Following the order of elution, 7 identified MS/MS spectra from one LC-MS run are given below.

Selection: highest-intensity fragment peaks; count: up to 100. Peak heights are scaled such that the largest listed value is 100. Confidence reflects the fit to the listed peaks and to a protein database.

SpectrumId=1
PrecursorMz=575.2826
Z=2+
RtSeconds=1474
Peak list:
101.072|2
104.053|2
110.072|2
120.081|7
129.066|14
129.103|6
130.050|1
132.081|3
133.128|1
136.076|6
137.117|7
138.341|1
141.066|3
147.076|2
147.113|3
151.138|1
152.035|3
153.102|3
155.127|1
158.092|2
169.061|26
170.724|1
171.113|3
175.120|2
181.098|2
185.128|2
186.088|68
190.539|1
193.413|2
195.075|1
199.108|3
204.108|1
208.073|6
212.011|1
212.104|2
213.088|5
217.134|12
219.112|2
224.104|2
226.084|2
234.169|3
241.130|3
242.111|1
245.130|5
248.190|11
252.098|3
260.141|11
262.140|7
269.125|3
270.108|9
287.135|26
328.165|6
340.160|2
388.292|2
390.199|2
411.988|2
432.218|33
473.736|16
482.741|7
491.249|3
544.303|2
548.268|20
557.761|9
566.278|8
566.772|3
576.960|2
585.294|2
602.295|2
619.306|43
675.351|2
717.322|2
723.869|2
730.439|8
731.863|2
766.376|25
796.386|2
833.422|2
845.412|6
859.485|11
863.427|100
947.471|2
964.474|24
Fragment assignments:
- y1 +K, 147.113
- y2 +D, 262.140
- y3 +Q, 390.199
- y4 +T, 491.249
- y5 +G, 548.268
- y6 +A, 619.306
- y7 +F, 766.376
- y8 +P, 863.427
- y8^2, 432.218
- y9 +T, 964.474
- y9^2, 482.741
- b2 +GQ, 186.088
- b3 +T, 287.135
- b6 +PFA, 602.295
- y1-H2O, 129.103
- y8-H2O, 845.412
- y9-H2O^2, 473.736
- b2-NH3, 169.061
- b3-H2O, 269.125
- b3-NH3, 270.108
- a2, 158.092
- prec-H2O^2, 566.278
- prec-NH3^2, 566.772
- internal-AG, 129.066
- internal-TP-CO, 171.113
- internal-TP-H2O, 181.098
- internal-TP, 199.108
- internal-PF-CO, 217.134
- internal-FA, 219.112
- internal-PF, 245.130
- immonium Q, 101.072
- immonium F, 120.081
Suggested sequence: GQTPFAGTQDK (99%)
Calculated monoisotopic mass: 1148.5462 Da | Share of listed intensity explained: 75% | Cleavages seen: 9 of 10 | From protein: Histone-lysine N-methyltransferase 2D (KMT2D, O14686) | Residues: 2735-2745 | Observed mass: 1148.551 Da

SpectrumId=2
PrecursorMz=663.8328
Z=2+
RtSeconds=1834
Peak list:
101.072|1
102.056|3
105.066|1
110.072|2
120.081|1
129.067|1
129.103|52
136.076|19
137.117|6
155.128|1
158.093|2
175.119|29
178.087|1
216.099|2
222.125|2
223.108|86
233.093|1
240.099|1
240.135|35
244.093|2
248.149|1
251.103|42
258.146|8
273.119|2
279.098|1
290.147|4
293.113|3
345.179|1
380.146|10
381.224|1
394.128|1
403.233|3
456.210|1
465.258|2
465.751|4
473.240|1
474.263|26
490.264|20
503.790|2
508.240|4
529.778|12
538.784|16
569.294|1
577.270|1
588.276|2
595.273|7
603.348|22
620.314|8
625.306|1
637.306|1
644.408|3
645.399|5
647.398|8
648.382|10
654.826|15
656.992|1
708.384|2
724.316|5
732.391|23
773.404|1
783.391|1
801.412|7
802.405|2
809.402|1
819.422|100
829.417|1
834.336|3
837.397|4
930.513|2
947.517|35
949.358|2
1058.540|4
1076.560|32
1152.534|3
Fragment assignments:
- y1 +R, 175.119
- y2 +D, 290.147
- y3 +L, 403.233
- y4 +S, 490.264
- y5 +L, 603.348
- y6 +E, 732.391
- y7 +S, 819.422
- y8 +K, 947.517
- y8^2, 474.263
- y9 +E, 1076.560
- y9^2, 538.784
- y10^2 +Y, 620.314
- b2 +SY, 251.103
- b3 +E, 380.146
- b4 +K, 508.240
- b5 +S, 595.273
- b6 +E, 724.316
- b7 +L, 837.397
- b10 +SLD, 1152.534
- y1-NH3, 158.093
- y2-NH3, 273.119
- y4-NH3, 473.240
- y7-H2O, 801.412
- y8-H2O^2, 465.258
- y8-NH3^2, 465.751
- y9-H2O, 1058.540
- y9-H2O^2, 529.778
- b2-H2O, 233.093
- a2, 223.108
- a7, 809.402
- prec-H2O^2, 654.826
- internal-EK-H2O, 240.135
- internal-EK, 258.146
- internal-YE, 293.113
- internal-EKS, 345.179
- immonium E, 102.056
- immonium Y, 136.076
Suggested sequence: SYEKSELSLDR (99%)
Calculated monoisotopic mass: 1325.6463 Da | Share of listed intensity explained: 82% | Cleavages seen: 10 of 10 | From protein: DNA-directed RNA polymerase I subunit RPA1 (POLR1A, O95602) | Residues: 1181-1191 | Observed mass: 1325.651 Da

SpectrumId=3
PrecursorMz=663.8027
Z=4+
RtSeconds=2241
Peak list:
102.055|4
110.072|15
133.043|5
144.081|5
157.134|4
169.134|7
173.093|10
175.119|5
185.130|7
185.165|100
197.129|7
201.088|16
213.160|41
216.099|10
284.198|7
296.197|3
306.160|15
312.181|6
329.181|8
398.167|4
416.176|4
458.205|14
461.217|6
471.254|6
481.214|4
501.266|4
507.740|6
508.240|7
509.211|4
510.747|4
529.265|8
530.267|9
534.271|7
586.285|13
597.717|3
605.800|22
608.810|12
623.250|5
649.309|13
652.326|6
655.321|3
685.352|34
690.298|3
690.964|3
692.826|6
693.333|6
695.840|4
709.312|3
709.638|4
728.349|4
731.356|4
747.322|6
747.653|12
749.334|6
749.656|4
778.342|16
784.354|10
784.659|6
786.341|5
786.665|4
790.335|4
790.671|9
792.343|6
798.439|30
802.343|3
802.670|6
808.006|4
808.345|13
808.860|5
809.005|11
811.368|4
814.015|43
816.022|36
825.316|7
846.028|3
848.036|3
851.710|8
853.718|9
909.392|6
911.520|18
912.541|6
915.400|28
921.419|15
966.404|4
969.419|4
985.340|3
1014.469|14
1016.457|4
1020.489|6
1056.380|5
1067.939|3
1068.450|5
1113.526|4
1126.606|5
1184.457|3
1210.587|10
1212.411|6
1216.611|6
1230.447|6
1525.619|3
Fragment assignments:
- y1 +R, 175.119
- y2 +M, 306.160
- y4 +VE, 534.271
- y6 +ED, 778.342
- y7 +H, 915.400
- y7^2, 458.205
- y8 +V, 1014.469
- y8^2, 507.740
- y9 +V, 1113.526
- y10 +P, 1210.587
- y10^2, 605.800
- y12^2 +SS, 692.826
- y13^2 +A, 728.349
- y16^2 +SDC[Carbamidomethyl], 909.392
- y18^3 +HN, 690.298
- y19^3 +G, 709.312
- y20^3 +N, 747.322
- y21^3 +E, 790.335
- y22^3 +A, 814.015
- y23^3 +L, 851.710
- b2 +VL, 213.160
- b3 +A, 284.198
- a2, 185.165
- internal-LA-CO, 157.134
- internal-PV-CO, 169.134
- internal-AE-CO, 173.093
- internal-LA, 185.130
- internal-PV, 197.129
- internal-AE, 201.088
- internal-PVV, 296.197
- immonium E, 102.055
- immonium H, 110.072
- immonium C(cam), 133.043
- y8^2 iso1, 508.240
- y12^2 iso1, 693.333
- y20^3 iso1, 747.653
- y21^3 iso1, 790.671
Suggested sequence: VLAENGHNSDC[Carbamidomethyl]ASSPVVHEDVEMR (99%)
Calculated monoisotopic mass: 2651.1704 Da | Share of listed intensity explained: 51% | Cleavages seen: 17 of 23 | From protein: Probable E3 ubiquitin-protein ligase HERC1 (HERC1, Q15751) | Residues: 2537-2560 | Observed mass: 2651.182 Da

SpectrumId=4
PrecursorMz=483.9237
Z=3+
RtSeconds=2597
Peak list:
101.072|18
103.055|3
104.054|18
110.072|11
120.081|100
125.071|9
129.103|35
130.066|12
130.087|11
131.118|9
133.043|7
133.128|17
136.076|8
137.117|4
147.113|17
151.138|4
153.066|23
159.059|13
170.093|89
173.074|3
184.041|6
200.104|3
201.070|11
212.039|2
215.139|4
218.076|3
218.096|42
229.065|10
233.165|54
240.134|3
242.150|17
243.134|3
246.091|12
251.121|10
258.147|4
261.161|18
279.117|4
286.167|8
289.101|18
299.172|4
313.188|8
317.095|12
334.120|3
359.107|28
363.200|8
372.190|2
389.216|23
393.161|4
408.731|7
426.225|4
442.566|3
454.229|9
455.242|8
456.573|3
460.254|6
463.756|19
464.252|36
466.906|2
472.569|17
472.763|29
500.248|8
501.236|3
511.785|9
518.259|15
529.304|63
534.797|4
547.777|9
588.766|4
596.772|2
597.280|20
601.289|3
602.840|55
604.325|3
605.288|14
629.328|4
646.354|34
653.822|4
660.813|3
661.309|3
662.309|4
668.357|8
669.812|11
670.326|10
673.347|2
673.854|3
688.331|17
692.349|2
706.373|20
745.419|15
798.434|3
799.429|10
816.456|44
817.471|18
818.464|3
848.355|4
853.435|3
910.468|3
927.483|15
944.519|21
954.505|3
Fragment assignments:
- y1 +K, 147.113
- y3 +NQ, 389.216
- y4 +E, 518.259
- y5 +K, 646.354
- y6 +V, 745.419
- y7 +A, 816.456
- y7^2, 408.731
- y8 +Q, 944.519
- y8^2, 472.763
- y9^2 +L, 529.304
- y10^2 +F, 602.840
- y11^2 +M, 668.357
- b2 +NM, 246.091
- b3 +F, 393.161
- y1-H2O, 129.103
- y1-NH3, 130.087
- y2-NH3, 258.147
- y3-NH3, 372.190
- y4-H2O, 500.248
- y4-NH3, 501.236
- y4-NH3^2, 251.121
- y5-NH3, 629.328
- y7-NH3, 799.429
- y8-NH3, 927.483
- y8-H2O^2, 463.756
- y8-NH3^2, 464.252
- b2-NH3, 229.065
- a2, 218.096
- internal-QA, 200.104
- internal-FL-CO, 233.165
- internal-LQ, 242.150
- internal-FL, 261.161
- internal-MF, 279.117
- internal-QAV, 299.172
- internal-LQA, 313.188
- internal-FLQA, 460.254
- immonium Q, 101.072
- immonium M, 104.054
- immonium F, 120.081
Suggested sequence: NMFLQAVKENQK (99%)
Calculated monoisotopic mass: 1448.7446 Da | Share of listed intensity explained: 59% | Cleavages seen: 10 of 11 | From protein: Protein diaphanous homolog 1 (DIAPH1, O60610) | Residues: 1143-1154 | Observed mass: 1448.749 Da

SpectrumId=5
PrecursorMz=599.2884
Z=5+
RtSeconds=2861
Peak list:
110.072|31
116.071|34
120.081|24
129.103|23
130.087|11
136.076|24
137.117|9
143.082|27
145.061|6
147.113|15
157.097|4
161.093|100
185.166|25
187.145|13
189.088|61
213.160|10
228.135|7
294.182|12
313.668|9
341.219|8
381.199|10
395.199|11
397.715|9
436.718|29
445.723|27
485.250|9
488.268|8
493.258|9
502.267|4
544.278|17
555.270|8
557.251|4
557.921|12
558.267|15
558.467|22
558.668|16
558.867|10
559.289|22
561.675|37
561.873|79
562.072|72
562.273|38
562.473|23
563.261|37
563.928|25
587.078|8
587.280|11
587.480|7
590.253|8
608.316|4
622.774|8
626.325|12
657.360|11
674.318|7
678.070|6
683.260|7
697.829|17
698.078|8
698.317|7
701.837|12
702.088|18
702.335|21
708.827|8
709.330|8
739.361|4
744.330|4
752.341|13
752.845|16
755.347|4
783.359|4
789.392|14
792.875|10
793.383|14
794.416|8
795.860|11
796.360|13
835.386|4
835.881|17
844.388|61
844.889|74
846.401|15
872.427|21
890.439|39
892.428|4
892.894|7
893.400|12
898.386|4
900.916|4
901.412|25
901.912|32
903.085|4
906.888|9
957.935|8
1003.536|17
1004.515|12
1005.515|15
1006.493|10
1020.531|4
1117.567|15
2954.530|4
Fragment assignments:
- y1 +K, 147.113
- y2 +F, 294.182
- y4 +SY, 544.278
- y5 +L, 657.360
- y6 +H, 794.416
- y6^2, 397.715
- y8 +PN, 1005.515
- y11^2 +HC[Carbamidomethyl]N, 708.827
- y12^2 +S, 752.341
- y13^2 +S, 795.860
- y14^2 +P, 844.388
- y14^3, 563.261
- y15^2 +N, 901.412
- y23^3, 903.085
- b2 +TS, 189.088
- y1-H2O, 129.103
- y1-NH3, 130.087
- y7-H2O^2, 445.723
- y14-H2O^2, 835.386
- y14-NH3^2, 835.881
- y15-NH3^2, 892.894
- a2, 161.093
- internal-PGDRVT, 626.325
- internal-PSSHC[Carbamidomethyl]N, 683.260
- immonium H, 110.072
- immonium F, 120.081
- immonium Y, 136.076
- y11^2 iso1, 709.330
- y12^2 iso1, 752.845
- y13^2 iso1, 796.360
- y14^2 iso1, 844.889
- y15-NH3^2 iso1, 893.400
- y15^2 iso1, 901.912
Suggested sequence: TSPGDRVTYTINPSSHC[Carbamidomethyl]NPNHLSYFK (98%)
Calculated monoisotopic mass: 2991.3934 Da | Share of listed intensity explained: 44% | Cleavages seen: 13 of 25 | From protein: E3 ubiquitin-protein ligase HUWE1 (HUWE1, Q7Z6Z7) | Residues: 4083-4108 | Observed mass: 2991.406 Da

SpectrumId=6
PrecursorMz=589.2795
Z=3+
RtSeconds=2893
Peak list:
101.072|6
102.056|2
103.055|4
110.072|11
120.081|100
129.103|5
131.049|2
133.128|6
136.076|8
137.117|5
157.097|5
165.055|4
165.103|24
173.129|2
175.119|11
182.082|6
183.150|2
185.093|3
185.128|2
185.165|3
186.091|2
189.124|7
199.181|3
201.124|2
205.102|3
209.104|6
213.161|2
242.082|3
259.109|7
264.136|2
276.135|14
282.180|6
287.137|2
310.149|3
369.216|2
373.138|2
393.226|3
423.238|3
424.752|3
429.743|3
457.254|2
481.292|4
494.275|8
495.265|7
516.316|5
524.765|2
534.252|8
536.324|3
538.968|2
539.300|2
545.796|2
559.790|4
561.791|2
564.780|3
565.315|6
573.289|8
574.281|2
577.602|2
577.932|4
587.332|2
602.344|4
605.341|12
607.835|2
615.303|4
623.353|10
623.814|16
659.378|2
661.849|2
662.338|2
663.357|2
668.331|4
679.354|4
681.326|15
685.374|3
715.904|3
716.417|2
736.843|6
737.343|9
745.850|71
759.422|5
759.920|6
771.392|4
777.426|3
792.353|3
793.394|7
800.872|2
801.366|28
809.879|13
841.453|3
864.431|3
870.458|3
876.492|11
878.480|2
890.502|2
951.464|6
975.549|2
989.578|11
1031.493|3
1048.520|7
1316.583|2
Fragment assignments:
- y1 +R, 175.119
- y4 +LVE, 516.316
- y7^2 +ARD, 429.743
- y8^2 +M, 495.265
- y9^2 +E, 559.790
- y10^2 +Q, 623.814
- y11^2 +D, 681.326
- y12^2 +E, 745.850
- y13^2 +Q, 809.879
- b2 +FQ, 276.135
- y2-NH3, 287.137
- y7-NH3, 841.453
- y10-NH3^2, 615.303
- y12-H2O^2, 736.843
- y12-NH3^2, 737.343
- y13-H2O^2, 800.872
- y13-NH3^2, 801.366
- b2-NH3, 259.109
- internal-LV-CO, 185.165
- internal-LV, 213.161
- internal-QED, 373.138
- immonium Q, 101.072
- immonium E, 102.056
- immonium F, 120.081
Suggested sequence: FQEDQEMARDLVER (99%)
Calculated monoisotopic mass: 1764.8101 Da | Share of listed intensity explained: 50% | Cleavages seen: 9 of 13 | From protein: Ribosome quality control complex subunit TCF25 (TCF25, Q9BQ70) | Residues: 298-311 | Observed mass: 1764.817 Da

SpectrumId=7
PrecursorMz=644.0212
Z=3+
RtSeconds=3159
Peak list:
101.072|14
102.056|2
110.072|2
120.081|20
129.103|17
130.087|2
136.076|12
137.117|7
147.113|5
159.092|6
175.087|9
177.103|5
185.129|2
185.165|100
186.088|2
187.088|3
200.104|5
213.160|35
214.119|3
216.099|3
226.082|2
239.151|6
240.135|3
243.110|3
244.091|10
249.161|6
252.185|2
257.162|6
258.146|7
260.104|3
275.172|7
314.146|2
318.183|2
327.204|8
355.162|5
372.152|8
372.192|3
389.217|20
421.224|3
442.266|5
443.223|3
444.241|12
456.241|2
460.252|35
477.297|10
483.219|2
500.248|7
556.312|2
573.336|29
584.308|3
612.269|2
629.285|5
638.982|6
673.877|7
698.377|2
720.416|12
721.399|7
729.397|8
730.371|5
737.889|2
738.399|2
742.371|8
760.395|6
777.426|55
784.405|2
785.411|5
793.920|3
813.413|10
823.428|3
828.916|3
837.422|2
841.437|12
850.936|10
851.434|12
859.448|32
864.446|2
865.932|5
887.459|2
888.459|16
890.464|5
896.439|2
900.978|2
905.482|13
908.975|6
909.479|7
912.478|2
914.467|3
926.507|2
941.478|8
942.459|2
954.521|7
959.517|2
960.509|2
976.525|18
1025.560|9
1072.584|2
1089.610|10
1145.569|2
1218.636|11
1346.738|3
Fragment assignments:
- y1 +K, 147.113
- y2 +Q, 275.172
- y3 +N, 389.217
- y4 +A, 460.252
- y5 +L, 573.336
- y6 +F, 720.416
- y7 +G, 777.426
- y8 +Q, 905.482
- y9 +A, 976.525
- y10 +L, 1089.610
- y11 +E, 1218.636
- y12 +K, 1346.738
- y12^2, 673.877
- y15^2 +NEQ, 859.448
- y16^2 +V, 908.975
- b2 +LV, 213.160
- b3 +N, 327.204
- b4 +E, 456.241
- b5 +Q, 584.308
- b7 +KE, 841.437
- b7^2, 421.224
- b8 +L, 954.521
- b9 +A, 1025.560
- y1-H2O, 129.103
- y1-NH3, 130.087
- y2-H2O, 257.162
- y2-NH3, 258.146
- y3-NH3, 372.192
- y4-NH3, 443.223
- y5-NH3, 556.312
- y7-NH3, 760.395
- y8-NH3, 888.459
- y10-NH3, 1072.584
- y13-NH3^2, 729.397
- y14-NH3^2, 793.920
- y15-NH3^2, 850.936
- b7-H2O, 823.428
- a2, 185.165
- internal-LA, 185.129
- internal-QG, 186.088
- internal-AQ, 200.104
- internal-VN, 214.119
- internal-NE-CO, 216.099
- internal-NE-H2O, 226.082
- internal-NQ, 243.110
- internal-NE, 244.091
- internal-ANQ, 314.146
- internal-GFL, 318.183
- internal-NEQ, 372.152
- internal-KELA, 442.266
- internal-NEQK, 500.248
- immonium Q, 101.072
- immonium E, 102.056
- immonium F, 120.081
- y15-NH3^2 iso1, 851.434
- y16^2 iso1, 909.479
Suggested sequence: LVNEQKELAQGFLANQK (99%)
Calculated monoisotopic mass: 1929.0320 Da | Share of listed intensity explained: 77% | Cleavages seen: 16 of 16 | From protein: RB1-inducible coiled-coil protein 1 (RB1CC1, Q8TDY2) | Residues: 382-398 | Observed mass: 1929.042 Da

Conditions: Taxon: Homo sapiens. The digesting enzyme was trypsin. Ion dissociation was performed by HCD.